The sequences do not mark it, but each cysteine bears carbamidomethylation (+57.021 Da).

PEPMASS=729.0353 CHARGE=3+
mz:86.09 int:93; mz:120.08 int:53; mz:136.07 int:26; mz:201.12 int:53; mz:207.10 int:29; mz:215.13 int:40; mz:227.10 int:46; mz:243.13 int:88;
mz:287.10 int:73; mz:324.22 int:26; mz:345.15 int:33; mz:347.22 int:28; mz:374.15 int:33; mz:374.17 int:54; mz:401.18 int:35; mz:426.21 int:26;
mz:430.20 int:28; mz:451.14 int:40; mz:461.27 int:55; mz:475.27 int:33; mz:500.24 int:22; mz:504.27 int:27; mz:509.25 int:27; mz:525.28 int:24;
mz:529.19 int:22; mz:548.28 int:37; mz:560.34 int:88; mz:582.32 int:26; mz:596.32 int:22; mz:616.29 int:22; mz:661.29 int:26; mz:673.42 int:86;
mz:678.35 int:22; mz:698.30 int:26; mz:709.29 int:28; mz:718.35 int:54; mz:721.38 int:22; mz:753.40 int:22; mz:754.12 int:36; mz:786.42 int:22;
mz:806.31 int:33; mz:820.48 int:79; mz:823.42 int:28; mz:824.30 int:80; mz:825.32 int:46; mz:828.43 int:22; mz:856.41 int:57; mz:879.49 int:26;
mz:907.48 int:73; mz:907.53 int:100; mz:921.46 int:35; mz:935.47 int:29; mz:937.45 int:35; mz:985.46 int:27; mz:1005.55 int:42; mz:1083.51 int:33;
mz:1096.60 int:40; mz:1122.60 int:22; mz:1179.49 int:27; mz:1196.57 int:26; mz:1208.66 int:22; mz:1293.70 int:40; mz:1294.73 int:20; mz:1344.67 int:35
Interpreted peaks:
461.27 y4+
560.34 y5+
673.42 y6+
820.48 y7+
907.53 y8+
582.32 b5+
324.22 internal-LIP
86.09 Imm-L/I
120.08 Imm-F
Suggested sequence: ELIPEFYGDDVSFLVNSLK (probable, 90%)
Formula: C102H153N21O32 | Theoretical neutral mass: 2184.0991 Da | Mass error: -6.8 ppm | Bonds covered: 6 of 18 | Taxon: Homo sapiens | Precursor neutral mass: 2184.084 Da

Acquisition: This one is from Homo sapiens. Protein cleavage by trypsin. The instrument used was TripleTOF 5600.